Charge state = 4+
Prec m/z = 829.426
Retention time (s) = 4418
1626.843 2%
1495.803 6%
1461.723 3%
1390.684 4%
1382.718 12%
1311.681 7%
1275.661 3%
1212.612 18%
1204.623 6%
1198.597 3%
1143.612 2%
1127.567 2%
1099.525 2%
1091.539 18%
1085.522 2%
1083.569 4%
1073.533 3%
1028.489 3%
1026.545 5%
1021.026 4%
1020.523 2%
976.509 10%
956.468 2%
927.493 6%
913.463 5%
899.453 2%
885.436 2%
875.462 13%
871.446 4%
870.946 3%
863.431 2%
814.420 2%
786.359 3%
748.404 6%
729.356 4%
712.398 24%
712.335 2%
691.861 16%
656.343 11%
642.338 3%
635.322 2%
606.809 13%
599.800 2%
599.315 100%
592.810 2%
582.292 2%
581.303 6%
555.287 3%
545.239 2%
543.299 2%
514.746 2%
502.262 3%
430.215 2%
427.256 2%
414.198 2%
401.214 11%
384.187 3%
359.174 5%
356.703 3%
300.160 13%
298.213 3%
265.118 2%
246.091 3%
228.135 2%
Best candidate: LALEGDKGELGEVAIMNLADALDTYIPTPER (confidence 99%)
Mods: none
Share of listed intensity explained: 63%
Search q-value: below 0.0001
Source protein: Elongation factor Tu (tuf1, Q0K5Z9)
Observed mass: 3313.675 Da
Residues the ladder does not order: L1-L3, G5-E9, P29-R31
Fragment assignments:
228.135  int(NL)
246.091  int(MN)
265.118  int(TY)
298.213  b3
300.160  y5^2
356.703  y6^2
359.174  int(IMN)
384.187  y3-NH3
401.214  y3
414.198  int(NLAD)
427.256  b4
430.215  int(AIMN)
502.262  y4
582.292  y5-NH3
606.809  b12^2
656.343  b13^2
691.861  b14^2
712.398  y6
748.404  b15^2
870.946  b17^2
871.446  b17^2 isotope
875.462  y7
913.463  b9
927.493  b18^2
976.509  y8
1020.523  b20^2
1021.026  b20^2 isotope
1026.545  b10
1073.533  y9-H2O
1083.569  b11
1091.539  y9
1204.623  y10
1212.612  b12
1275.661  y11
1311.681  b13
1382.718  b14
1390.684  y12
1461.723  y13
1495.803  b15
1626.843  b16

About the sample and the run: The biological material was derived from Cupriavidus necator H16. The sample: strain: H16 (DSM 428); genome: GCA_000009285.2; material: whole cells; setting: chemostat steady state; medium: minimal medium, ammonium limitation (fructose carbon source); dilution rate: 0.25 per hour. The peptides come from proteins digested with trypsin. Peptides were fragmented with HCD and the spectra were recorded on Q Exactive HF.